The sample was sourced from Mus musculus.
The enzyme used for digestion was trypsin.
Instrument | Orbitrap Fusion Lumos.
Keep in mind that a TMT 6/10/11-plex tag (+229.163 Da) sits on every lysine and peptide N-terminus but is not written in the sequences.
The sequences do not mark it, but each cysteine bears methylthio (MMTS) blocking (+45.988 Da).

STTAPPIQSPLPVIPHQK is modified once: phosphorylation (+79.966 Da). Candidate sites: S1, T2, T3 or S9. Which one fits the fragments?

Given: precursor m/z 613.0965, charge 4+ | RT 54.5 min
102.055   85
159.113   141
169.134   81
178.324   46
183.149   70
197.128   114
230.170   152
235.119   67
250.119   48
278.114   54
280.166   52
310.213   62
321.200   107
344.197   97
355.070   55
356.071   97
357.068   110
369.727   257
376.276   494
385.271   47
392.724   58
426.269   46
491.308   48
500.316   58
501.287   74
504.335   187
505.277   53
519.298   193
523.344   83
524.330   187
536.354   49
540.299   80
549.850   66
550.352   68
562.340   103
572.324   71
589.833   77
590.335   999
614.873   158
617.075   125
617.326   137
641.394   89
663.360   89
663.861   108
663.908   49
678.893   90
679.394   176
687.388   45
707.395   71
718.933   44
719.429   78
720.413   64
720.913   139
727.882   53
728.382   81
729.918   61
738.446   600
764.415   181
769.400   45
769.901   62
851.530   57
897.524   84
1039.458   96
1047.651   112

The modified residue is S9: STTAPPIQS[Phospho]PLPVIPHQK. There is a fit between b3 at 519.298, b4 at 590.335 and b7 at 897.524 and S9, and none between b3 at 519.298, b4 at 590.335 and b7 at 897.524 and T3. Fits S9, not T2: b3 at 519.298, b4 at 590.335 and b7 at 897.524. When tested against b3 at 519.298, b4 at 590.335 and b7 at 897.524, the placement at S9 holds and the placement at S1 does not.

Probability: 99%
Marked peaks:
169.134 → int. PV-CO
197.128 → int. PV
230.170 → cleaved tag
235.119 → int. PH
310.213 → int. LPV
321.200 → y3²⁺
369.727 → y4²⁺
376.276 → y1
426.269 → y5²⁺
491.308 → a3
501.287 → b3-H2O
504.335 → y2
519.298 → b3
524.330 → y7²⁺
562.340 → a4
572.324 → b4-H2O
590.335 → b4
641.394 → y3
663.908 → y10-H3PO4²⁺
687.388 → b5
738.446 → y4
851.530 → y5
897.524 → b7
1047.651 → y7